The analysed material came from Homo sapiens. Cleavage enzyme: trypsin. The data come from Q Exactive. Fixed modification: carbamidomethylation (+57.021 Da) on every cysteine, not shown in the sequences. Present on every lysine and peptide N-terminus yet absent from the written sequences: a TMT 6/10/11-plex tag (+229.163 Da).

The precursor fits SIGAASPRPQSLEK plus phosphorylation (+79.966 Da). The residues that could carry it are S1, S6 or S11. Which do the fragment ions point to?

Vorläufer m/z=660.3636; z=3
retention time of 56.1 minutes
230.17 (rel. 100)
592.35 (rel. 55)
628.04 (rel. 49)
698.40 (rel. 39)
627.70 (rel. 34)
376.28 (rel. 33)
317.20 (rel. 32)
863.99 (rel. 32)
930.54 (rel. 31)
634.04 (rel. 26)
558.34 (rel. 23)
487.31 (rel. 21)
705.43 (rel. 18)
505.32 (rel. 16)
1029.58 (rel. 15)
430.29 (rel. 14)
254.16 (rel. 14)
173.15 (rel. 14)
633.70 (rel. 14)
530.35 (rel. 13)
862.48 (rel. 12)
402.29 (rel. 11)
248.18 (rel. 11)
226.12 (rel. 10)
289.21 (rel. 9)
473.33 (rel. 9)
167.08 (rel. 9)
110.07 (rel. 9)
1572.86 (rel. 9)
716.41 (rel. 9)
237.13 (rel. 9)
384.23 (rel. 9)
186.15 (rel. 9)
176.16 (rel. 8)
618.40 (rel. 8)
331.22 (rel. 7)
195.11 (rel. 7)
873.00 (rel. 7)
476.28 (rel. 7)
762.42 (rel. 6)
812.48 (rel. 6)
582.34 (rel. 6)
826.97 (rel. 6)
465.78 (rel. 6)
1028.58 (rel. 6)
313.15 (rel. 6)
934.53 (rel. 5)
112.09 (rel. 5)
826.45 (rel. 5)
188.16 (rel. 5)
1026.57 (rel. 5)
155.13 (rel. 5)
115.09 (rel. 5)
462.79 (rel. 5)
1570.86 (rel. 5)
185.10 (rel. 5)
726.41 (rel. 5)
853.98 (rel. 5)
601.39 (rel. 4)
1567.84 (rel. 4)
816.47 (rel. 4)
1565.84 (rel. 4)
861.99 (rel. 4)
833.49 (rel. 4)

The site is S6, that is, SIGAAS(ph)PRPQSLEK. S6 accounts for b1 at 317.20, b2 at 430.29 and b4 at 558.34, which S1 cannot do. y8 2+ at 592.35, y4 at 705.43 and y6 at 930.54 will fit S6 but will not fit S11.

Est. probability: 0.99
Peak annotations: y1 376.28; y2 505.32; y3 618.40; y4 705.43; y5 833.49; y6 930.54; y6 2+ 465.78; y8 2+ 592.35; b1 317.20; b2 430.29; b3 487.31; b4 558.34; y5-NH3 816.47; y12-H3PO4 2+ 726.41; b6-H3PO4 698.40; b8-H3PO4 2+ 476.28; a1 289.21; a2 402.29; a4 530.35; p-H3PO4 3+ 627.70; internal PQ 226.12; internal PR 254.16; internal PQS 313.15; immonium R-NH3 112.09; whole tag 230.17; p-H3PO4 3+ isotope 628.04